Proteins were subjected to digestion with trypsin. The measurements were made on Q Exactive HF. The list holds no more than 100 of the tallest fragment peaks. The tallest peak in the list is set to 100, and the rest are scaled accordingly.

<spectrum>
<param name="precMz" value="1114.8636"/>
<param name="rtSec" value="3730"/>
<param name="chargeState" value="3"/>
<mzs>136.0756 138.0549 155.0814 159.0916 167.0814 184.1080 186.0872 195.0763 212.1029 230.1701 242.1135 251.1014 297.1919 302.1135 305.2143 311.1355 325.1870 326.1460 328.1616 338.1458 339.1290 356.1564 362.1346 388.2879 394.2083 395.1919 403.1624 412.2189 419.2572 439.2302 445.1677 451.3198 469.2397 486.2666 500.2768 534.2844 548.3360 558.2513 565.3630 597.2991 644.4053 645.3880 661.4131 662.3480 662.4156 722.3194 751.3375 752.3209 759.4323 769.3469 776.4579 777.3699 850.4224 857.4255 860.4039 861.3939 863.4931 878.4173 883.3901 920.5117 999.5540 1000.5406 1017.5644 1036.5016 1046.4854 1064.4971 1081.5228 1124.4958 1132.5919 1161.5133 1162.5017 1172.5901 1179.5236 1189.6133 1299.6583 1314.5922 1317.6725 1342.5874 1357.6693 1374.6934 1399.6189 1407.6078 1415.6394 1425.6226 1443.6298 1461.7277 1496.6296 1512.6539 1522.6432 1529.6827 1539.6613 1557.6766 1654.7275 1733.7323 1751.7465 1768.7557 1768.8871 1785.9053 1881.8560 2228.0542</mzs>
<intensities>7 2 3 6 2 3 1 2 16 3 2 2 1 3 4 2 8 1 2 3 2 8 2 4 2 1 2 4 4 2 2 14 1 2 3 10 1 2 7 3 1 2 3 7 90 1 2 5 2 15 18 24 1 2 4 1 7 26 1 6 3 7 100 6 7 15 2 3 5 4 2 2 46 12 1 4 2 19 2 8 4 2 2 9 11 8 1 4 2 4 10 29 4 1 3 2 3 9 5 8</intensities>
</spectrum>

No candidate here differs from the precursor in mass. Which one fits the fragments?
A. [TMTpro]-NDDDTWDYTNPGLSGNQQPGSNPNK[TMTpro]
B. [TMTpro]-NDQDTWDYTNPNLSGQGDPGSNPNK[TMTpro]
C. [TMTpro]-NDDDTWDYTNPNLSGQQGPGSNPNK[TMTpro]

Candidate B: [TMTpro]-NDQDTWDYTNPNLSGQGDPGSNPNK[TMTpro]. Matching b and y ions: 9 for A, 25 for B and 9 for C.

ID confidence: 0.99
What each peak is: Imm-Y 136.08, int PG 155.08, Imm-W 159.09, int NP-CO 184.11, int GQ 186.09, int NP 212.10, int PGS 242.11, int WD 302.11, tag ion 305.21, int PNL 325.19, int NPN 326.15, int PGSN 356.16, int DTW 403.16, int PNLS 412.22, b1 419.26, int NPNL 439.23, y1 451.32, int PNLSG 469.24, y7-H2O++ 500.28, b2 534.28, y2-NH3 548.34, y2 565.36, int PNLSGQ 597.30, y3-H2O 644.41, y3-NH3 645.39, b3 662.35, y3 662.42, y4-NH3 759.43, y4 776.46, b4 777.37, a5 850.42, b5-H2O 860.40, b5-NH3 861.39, y5 863.49, b5 878.42, y6 920.51, y7-H2O 999.55, y7-NH3 1000.54, y7 1017.56, a6 1036.50, b6-H2O 1046.49, b6 1064.50, y8 1132.59, b7-H2O 1161.51, b7-NH3 1162.50, y9-NH3 1172.59, b7 1179.52, y9 1189.61, y10-H2O 1299.66, a8 1314.59, y10 1317.67, b8 1342.59, y11-NH3 1357.67, y11 1374.69, a9 1415.64, b9-H2O 1425.62, b9 1443.63, y12 1461.73, a10 1529.68, b10-H2O 1539.66, b10 1557.68, b11 1654.73, b12-NH3 1751.75, y15-NH3 1768.89, y15 1785.91, b13 1881.86